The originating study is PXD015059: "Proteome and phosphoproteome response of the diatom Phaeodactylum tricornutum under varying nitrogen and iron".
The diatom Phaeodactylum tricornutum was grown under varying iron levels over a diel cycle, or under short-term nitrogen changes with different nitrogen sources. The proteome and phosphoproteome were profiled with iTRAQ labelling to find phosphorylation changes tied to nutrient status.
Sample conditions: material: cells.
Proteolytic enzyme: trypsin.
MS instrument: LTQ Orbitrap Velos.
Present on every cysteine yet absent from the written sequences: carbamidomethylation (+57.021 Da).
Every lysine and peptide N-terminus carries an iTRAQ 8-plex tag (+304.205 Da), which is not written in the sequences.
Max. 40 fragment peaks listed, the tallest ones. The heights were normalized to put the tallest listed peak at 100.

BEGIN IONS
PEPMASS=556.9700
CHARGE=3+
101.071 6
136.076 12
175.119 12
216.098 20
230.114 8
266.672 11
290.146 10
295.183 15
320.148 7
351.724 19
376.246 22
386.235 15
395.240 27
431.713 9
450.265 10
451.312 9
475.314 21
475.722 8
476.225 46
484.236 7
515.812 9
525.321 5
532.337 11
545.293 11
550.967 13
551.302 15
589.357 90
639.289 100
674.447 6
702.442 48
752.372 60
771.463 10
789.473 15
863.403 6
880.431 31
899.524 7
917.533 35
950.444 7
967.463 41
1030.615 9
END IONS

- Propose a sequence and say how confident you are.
  AVGGLSQLYWDR
Est. probability: 99%
Competing matches: none in contention

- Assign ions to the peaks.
  101.071 (Imm-Q), 136.076 (Imm-Y), 175.119 (y1), 216.098 (internal-SQ), 290.146 (y2), 320.148 (y4++), 376.246 (b1), 431.713 (y6-H2O++), 475.314 (b2), 475.722 (y7-NH3++), 476.225 (y3), 484.236 (y7++), 532.337 (b3), 550.967 (prec-H2O+++), 551.302 (prec-NH3+++), 589.357 (b4), 639.289 (y4), 674.447 (a5), 702.442 (b5), 752.372 (y5), 771.463 (b6-H2O), 789.473 (b6), 863.403 (y6-NH3), 880.431 (y6), 899.524 (b7-H2O), 917.533 (b7), 950.444 (y7-NH3), 967.463 (y7), 1030.615 (b8)

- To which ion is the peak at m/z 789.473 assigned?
  m/z 789.473, ion b6, the first 6 residues (AVGGLS), charge 1+.

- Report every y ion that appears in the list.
  y1, y2, y3, y4, y5, y6 and y7.